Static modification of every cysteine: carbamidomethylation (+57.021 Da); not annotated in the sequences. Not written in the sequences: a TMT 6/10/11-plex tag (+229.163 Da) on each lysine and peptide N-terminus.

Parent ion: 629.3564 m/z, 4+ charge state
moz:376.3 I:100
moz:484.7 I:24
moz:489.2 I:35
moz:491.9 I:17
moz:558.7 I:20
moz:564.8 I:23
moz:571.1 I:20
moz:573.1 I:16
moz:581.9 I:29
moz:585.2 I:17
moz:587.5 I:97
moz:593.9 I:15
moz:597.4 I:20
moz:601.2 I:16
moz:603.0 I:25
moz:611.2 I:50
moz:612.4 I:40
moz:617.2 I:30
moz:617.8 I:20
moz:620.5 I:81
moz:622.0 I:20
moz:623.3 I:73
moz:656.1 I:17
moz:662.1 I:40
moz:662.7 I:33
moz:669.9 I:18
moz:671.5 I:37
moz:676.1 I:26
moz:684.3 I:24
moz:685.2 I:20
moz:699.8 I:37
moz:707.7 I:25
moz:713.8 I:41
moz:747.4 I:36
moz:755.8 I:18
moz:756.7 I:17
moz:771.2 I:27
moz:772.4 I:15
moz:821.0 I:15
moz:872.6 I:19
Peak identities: y1 at 376.3; y2 at 489.2; y7^2+ at 558.7; b3 or b9^2+ at 571.1; y3 at 617.2; b10^2+ at 622.0; b11^2+ at 671.5; b4 at 684.3; b12^2+ at 699.8; b5 at 771.2; b14^2+ at 821.0; y14^2+ at 872.6
Sequences that fit:
1. EIVISPASDTVGELEQQLK (90%)
Modifications: only the fixed ones
Elemental formula: C105[13C]8H190N24[15N]2O37
Error: -1.2 ppm
Share of listed intensity explained: 31%
From protein: Protein Hook homolog 1 (Hook1, Q8BIL5)
Stretches of unproven order: E1-I4, P6-T10, E13-L14, E15-Q16

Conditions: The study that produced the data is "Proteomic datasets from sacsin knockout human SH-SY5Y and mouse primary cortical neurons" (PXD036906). Sampled organism(s): Mus musculus. Enzyme used for proteolysis: trypsin. Fragmentation was done with CID. Fragment tolerance: 0.5 m/z.